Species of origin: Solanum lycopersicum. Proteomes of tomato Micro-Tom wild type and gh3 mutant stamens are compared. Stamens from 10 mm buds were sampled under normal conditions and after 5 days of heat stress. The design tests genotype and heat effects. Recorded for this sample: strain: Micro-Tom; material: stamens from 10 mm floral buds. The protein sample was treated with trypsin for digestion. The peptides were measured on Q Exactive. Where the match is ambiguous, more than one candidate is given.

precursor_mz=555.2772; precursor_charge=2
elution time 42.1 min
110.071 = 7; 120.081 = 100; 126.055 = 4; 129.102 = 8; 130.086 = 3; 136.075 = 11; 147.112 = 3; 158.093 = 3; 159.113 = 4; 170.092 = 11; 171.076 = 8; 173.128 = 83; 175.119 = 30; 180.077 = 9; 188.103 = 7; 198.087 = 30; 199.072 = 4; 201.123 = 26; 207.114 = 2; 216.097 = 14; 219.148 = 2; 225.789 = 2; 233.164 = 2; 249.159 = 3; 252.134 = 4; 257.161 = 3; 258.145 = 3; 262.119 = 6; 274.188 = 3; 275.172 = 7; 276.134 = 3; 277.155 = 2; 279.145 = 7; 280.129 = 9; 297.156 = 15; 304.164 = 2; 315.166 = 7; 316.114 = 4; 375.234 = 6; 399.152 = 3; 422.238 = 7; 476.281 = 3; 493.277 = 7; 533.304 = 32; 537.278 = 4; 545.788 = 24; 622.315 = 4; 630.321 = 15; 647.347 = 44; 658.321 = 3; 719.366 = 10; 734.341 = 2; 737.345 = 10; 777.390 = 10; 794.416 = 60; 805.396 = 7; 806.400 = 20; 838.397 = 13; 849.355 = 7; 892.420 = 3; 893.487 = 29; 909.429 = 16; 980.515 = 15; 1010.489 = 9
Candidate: SLATDEAFQK
Match confidence: almost certain
PTMs: none; Elemental formula: C48H76N12O18; Share of listed intensity explained: 36%; Protein: Tryptophan synthase (LOC101256529, A0A3Q7J5P7)
Identified fragments:
  120.081 Imm-F
  129.102 y1-H2O
  130.086 y1-NH3
  147.112 y1
  173.128 a2
  201.123 b2
  257.161 y2-H2O
  258.145 y2-NH3
  275.172 y2
  316.114 internal DEA
  422.238 y3
  493.277 y4
  622.315 y5
  737.345 y6
  838.397 y7
  909.429 y8